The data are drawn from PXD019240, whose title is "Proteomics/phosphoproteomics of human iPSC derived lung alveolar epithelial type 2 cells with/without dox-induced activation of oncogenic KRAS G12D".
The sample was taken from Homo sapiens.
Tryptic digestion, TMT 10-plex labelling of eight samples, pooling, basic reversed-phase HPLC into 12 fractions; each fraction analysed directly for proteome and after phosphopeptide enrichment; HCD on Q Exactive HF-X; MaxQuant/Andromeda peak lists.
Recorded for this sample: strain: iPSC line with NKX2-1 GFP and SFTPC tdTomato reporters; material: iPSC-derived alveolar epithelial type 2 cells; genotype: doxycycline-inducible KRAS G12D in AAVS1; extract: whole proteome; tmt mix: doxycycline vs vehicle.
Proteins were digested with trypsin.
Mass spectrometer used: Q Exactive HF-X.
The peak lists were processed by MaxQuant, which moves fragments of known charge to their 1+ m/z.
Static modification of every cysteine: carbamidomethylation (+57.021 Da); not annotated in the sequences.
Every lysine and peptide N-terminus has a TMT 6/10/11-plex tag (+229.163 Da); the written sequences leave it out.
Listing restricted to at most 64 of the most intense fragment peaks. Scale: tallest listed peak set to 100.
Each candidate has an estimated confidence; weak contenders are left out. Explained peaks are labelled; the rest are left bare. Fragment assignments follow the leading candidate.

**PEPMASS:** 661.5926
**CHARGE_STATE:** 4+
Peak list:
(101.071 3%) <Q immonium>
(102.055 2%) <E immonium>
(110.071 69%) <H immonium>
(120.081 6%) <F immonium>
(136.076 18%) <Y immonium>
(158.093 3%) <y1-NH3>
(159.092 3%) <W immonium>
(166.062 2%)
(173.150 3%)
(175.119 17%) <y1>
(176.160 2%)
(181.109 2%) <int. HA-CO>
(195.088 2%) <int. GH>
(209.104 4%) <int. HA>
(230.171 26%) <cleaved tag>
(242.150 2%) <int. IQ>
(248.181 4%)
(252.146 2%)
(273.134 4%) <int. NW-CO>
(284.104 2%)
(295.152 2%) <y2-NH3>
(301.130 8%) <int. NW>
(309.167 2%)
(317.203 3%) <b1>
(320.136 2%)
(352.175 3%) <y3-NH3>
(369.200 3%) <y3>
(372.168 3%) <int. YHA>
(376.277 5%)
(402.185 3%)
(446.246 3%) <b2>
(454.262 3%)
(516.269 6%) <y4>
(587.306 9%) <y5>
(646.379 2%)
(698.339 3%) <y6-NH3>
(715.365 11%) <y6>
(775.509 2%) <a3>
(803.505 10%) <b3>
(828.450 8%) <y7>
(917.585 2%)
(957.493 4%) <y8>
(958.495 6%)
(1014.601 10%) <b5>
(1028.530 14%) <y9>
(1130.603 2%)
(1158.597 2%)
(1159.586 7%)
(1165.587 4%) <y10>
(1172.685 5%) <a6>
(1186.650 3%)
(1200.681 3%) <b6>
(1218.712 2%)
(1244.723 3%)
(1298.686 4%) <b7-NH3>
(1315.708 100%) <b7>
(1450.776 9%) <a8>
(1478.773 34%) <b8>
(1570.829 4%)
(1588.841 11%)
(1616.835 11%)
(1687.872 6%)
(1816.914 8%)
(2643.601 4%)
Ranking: {"SEKPNWDYHAEIQAFGHR": "99%"}
Elemental formula: C114[13C]8H177N31[15N]2O33 | Calculated mass: 2642.3396 Da | Intensity explained: 81% | Bonds covered: 15 of 17 | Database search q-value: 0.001 | Protein: Large ribosomal subunit protein mL44 (MRPL44, Q9H9J2) | Organism: Homo sapiens | Precursor neutral mass: 2642.341 Da